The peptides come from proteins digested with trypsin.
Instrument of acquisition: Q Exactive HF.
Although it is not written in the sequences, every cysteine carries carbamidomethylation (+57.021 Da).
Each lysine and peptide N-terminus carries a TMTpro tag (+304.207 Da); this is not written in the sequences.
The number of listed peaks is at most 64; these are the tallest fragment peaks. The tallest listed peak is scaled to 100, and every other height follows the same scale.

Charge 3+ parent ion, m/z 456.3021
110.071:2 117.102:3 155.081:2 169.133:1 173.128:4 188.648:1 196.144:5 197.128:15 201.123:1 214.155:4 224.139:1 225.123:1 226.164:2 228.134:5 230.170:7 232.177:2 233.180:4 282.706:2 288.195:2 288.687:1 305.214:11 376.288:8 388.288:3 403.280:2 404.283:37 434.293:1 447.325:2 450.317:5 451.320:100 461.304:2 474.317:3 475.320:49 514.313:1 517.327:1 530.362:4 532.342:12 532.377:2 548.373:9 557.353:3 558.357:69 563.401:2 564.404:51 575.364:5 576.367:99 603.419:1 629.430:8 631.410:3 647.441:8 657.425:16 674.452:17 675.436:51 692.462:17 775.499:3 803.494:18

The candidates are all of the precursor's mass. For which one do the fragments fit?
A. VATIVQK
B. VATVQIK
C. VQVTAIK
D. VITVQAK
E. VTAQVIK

Answer: B, VATVQIK.

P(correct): 99%
Identified fragments: internal TV-CO (173.128), internal TV (201.123), y1²⁺ (226.164), internal VQ (228.134), y2²⁺ (282.706), tag ion (305.214), a1 (376.288), b1 (404.283), y1-NH3 (434.293), a2 (447.325), y1 (451.320), b2 (475.320), a3 (548.373), b3-H2O (558.357), y2 (564.404), b3 (576.367), a4 (647.441), b4-H2O (657.425), y3-H2O (674.452), b4 (675.436), y3 (692.462), a5 (775.499), b5 (803.494)